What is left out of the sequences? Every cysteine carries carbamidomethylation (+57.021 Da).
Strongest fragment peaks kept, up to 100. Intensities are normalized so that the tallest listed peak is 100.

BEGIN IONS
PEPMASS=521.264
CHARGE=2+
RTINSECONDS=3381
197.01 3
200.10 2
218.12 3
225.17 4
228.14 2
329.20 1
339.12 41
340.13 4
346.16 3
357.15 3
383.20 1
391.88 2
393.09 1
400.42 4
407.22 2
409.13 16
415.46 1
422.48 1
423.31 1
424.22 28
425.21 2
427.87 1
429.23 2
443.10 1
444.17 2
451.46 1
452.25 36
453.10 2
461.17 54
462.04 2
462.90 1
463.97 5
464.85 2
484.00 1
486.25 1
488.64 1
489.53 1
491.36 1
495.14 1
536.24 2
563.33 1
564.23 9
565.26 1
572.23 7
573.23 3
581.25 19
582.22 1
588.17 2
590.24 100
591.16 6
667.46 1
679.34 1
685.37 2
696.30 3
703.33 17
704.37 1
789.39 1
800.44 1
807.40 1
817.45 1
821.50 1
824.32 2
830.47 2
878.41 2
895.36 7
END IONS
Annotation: y2 +AK = 218.12, y3 +Q = 346.16, y4 +D = 461.17, y5 +E = 590.24, y6 +L = 703.33, y7²⁺ +N = 409.13, b2 +(pyro)-QI = 225.17, b3 +N = 339.12, b4 +L = 452.25, b5 +E = 581.25, b6 +D = 696.30, b8 +QA = 895.36, y5-H2O = 572.23, b5-NH3 = 564.23, b8-NH3 = 878.41, a2 = 197.01, a4 = 424.22, b4 isotope = 453.10, y4 isotope = 462.04, b5-NH3 isotope = 565.26, b5 isotope = 582.22, y5 isotope = 591.16, y6 isotope = 704.37
Possible sequences:
1. (pyro)-QINLEDQAK: high, 99%
Theoretical neutral mass: 1040.5138 Da; Explained intensity: 84%; From protein: P110 membrane protein (p110, Q600G1); Taxon: Mesomycoplasma hyopneumoniae

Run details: Species listed for the study: Mesomycoplasma hyopneumoniae 232 and Mycoplasma feriruminatoris. Whole-proteome label-free shotgun comparison of a slow-growing mycoplasma (M. hyopneumoniae) and a fast-growing one (M. feriruminatoris) to study proteome features linked to growth rate. Cells of each species were grown in their own medium, lysed with urea or SDS buffer, with two biological replicates per condition and species. Recorded for this sample: strain: 232; material: cells; medium: Hayflick medium without glucose with 0.5% sodium pyruvate; time: 48 h growth. The digesting enzyme was trypsin. Instrument = LTQ Orbitrap Velos; fragmentation = CID. MS2 resolution: low (0.5 m/z tolerance).